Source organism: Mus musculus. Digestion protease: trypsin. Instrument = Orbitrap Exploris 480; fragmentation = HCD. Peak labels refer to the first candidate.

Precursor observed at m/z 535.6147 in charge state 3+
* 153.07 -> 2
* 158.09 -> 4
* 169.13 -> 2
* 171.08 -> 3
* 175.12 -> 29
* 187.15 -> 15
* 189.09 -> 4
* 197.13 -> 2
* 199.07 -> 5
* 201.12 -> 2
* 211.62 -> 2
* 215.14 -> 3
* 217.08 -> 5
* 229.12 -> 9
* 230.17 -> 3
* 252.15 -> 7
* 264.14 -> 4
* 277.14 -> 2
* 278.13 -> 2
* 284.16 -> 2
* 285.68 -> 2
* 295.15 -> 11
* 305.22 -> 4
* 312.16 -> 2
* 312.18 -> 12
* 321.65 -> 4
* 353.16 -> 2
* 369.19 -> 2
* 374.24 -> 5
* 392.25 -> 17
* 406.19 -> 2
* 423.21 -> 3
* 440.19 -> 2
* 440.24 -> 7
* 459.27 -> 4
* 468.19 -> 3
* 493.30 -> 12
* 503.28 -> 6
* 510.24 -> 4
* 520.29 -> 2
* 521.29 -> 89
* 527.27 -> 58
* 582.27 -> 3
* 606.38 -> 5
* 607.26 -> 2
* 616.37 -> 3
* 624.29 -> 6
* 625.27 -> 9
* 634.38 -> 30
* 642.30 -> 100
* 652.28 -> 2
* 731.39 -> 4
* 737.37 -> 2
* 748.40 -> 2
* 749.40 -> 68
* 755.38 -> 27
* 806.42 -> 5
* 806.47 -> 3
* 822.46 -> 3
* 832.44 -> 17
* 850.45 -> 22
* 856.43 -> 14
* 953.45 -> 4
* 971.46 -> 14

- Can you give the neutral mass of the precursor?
  1603.822 Da = 3 × (m/z − 1.00728).

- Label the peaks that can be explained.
  y1 175.12; y2 312.18; y3 440.24; y4 527.27; y4²⁺ 264.14; y5 642.30; y5²⁺ 321.65; y6 755.38; y7 856.43; y8 971.46; b1 392.25; b2 521.29; b3 634.38; b4 749.40; b5 850.45; y1-NH3 158.09; y2-NH3 295.15; y3-NH3 423.21; y4-NH3 510.24; y5-H2O 624.29; y5-NH3 625.27; y6-H2O 737.37; y6-H2O²⁺ 369.19; y8-H2O 953.45; b2-H2O 503.28; b3-H2O 616.37; b4-H2O 731.39; b5-H2O 832.44; a2 493.30; a3 606.38; a5 822.46; internal-TI-CO 187.15; internal-DT-CO 189.09; internal-TI-H2O 197.13; internal-DT-H2O 199.07; internal-LD-CO 201.12; internal-TI 215.14; internal-DT 217.08; internal-LD 229.12; internal-SQH 353.16; internal-DSQH 468.19; cleaved tag 305.22

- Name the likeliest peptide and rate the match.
  (tmtpro)-SELDTIDSQHR (99%)

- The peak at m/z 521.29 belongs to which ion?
  The identity of the m/z 521.29 peak is b2: the first 2 residues (SE), charge 1+.

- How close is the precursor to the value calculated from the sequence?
  m/z (calc) = 535.6115; error = +6.0 ppm.